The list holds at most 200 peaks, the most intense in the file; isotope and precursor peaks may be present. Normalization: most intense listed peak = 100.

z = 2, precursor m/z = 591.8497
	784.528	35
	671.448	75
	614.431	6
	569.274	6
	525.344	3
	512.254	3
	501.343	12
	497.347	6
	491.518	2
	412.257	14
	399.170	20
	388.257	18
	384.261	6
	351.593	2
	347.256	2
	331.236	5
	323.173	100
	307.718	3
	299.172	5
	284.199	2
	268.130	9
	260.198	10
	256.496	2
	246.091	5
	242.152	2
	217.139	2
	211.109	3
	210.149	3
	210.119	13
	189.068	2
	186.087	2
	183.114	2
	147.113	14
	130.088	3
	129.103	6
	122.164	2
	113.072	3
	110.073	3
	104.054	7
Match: [Gln->pyro-Glu]-QVGMIGLLGAIK 0.99
Modifications: cyclisation to pyroglutamate on the N-terminus; Precursor mass error: +0.5 ppm; Explained intensity: 59%; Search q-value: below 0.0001; Source protein: RNA polymerase sigma-B factor (sigB, P06574); Protein positions: 61-72; Species: Bacillus subtilis; Measured neutral mass: 1181.685 Da
Identified fragments: {"104.054": "immonium M", "129.103": "y1-H2O", "130.088": "y1-NH3", "147.113": "y1", "183.114": "a2", "189.068": "internal-GM", "211.109": "b2", "242.152": "internal-LGA", "260.198": "y2", "268.130": "b3", "284.199": "internal-IGL", "307.718": "y6(2+)", "331.236": "y3", "384.261": "y8-NH3(2+)", "388.257": "y4", "399.170": "b4", "501.343": "y5", "512.254": "b5", "569.274": "b6", "614.431": "y6", "671.448": "y7", "784.528": "y8"}

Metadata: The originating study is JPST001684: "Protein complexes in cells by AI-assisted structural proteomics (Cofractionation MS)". Sampled organism(s): Bacillus subtilis subsp. subtilis str. 168. Recorded for this sample: strain: 168. Peptides were produced with trypsin as the protease. Instrument | Q Exactive.